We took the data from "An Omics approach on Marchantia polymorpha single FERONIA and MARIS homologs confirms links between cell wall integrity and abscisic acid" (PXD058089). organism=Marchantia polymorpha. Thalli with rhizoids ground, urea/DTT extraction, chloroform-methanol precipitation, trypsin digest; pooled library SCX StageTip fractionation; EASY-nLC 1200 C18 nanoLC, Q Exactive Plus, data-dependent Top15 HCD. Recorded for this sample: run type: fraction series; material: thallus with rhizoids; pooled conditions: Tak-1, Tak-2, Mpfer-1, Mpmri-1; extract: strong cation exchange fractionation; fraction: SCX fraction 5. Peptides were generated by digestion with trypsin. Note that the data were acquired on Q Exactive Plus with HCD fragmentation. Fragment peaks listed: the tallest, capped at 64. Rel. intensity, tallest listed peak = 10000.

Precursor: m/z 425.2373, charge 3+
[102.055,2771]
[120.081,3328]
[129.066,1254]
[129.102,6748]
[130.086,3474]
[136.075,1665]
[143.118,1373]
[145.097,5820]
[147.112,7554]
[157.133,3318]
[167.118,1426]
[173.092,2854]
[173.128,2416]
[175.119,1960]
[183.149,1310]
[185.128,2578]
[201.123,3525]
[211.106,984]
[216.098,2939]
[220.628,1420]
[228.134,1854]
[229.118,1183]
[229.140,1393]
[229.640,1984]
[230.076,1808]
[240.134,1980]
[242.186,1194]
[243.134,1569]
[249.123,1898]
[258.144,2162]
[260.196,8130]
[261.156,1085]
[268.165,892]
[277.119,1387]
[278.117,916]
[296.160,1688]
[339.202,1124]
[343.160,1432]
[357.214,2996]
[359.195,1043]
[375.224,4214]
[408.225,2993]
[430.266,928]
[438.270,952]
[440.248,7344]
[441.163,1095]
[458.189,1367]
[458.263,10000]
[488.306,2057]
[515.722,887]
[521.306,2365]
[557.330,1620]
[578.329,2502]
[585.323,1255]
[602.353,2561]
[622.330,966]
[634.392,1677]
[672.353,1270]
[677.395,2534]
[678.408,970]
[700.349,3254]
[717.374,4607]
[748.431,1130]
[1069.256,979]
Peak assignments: 102.055 is imm E; 129.102 is y1-H2O; 130.086 is y1-NH3; 147.112 is y1; 173.128 is int. VT-CO; 201.123 is int. VT; 211.106 is int. EV-H2O; 220.628 is b4-H2O++; 228.134 is int. NL; 229.118 is int. EV; 230.076 is int. DN; 240.134 is b2-H2O; 242.186 is y2-H2O; 258.144 is b2; 260.196 is y2; 339.202 is b3-H2O; 343.160 is int. DNL; 357.214 is b3; 359.195 is y6++; 375.224 is y3; 430.266 is a4; 440.248 is b4-H2O; 458.189 is int. DNLD; 458.263 is b4; 488.306 is y4; 557.330 is b5; 585.323 is y5-NH3; 602.353 is y5; 672.353 is b6; 700.349 is y6-NH3; 717.374 is y6
Call: KEVTVDNLDLK
How sure: 99%
Modified residues: none; Chemical formula: C55H96N14O20; Precursor error: -1.9 ppm; Explained intensity: 60%; Residues whose order the peaks leave open: K1-E2